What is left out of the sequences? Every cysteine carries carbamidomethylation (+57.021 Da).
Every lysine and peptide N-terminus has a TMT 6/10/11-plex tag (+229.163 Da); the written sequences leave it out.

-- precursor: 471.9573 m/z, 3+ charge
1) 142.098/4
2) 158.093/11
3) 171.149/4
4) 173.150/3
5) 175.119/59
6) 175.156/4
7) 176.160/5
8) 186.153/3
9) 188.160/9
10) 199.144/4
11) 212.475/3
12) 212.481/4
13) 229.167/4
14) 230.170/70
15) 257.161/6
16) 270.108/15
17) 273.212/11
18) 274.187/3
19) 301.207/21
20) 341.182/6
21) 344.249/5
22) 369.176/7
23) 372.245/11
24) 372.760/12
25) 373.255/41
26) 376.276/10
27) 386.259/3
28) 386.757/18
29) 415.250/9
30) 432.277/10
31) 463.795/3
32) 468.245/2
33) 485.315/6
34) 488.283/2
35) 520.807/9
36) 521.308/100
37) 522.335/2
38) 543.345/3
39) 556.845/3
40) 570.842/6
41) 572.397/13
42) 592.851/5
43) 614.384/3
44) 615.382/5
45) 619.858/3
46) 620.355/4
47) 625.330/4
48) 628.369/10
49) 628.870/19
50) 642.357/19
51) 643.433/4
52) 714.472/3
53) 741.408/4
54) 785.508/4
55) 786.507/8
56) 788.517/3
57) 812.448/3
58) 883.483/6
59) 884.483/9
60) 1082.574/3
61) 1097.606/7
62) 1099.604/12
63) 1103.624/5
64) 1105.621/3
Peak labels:
y1 +R: 175.119
y2 +V: 274.187
y3 +V: 373.255
y4 +D: 488.283
y6 +PG: 642.357
b1 +A: 301.207
b2 +N: 415.250
b3++ +K: 386.757
b5++ +PG: 463.795
b6++ +D: 521.308
b7++ +V: 570.842
y1-NH3: 158.093
y2-NH3: 257.161
y6-NH3: 625.330
a1: 273.212
VV-CO internal: 171.149
VV internal: 199.144
PGD internal: 270.108
PGDV internal: 369.176
PGDVV internal: 468.245
tag ion: 230.170
Putative IDs:
- ANKPGDVVR	0.99
Precursor mass error: -0.3 ppm
Intensity explained: 62%
Backbone bonds with an ion: 7 of 8
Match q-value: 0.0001
Protein: Cytosol aminopeptidase (Lap3, Q9CPY7)
Protein's organism: Mus musculus
Precursor neutral mass: 1412.850 Da

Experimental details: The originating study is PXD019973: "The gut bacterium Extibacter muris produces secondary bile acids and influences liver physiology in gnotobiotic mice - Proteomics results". Sampled organism(s): Mus musculus. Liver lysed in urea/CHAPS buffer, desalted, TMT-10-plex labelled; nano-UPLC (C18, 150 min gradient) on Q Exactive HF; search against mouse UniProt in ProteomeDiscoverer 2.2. Digestion was done with trypsin. The instrument used was Q Exactive HF.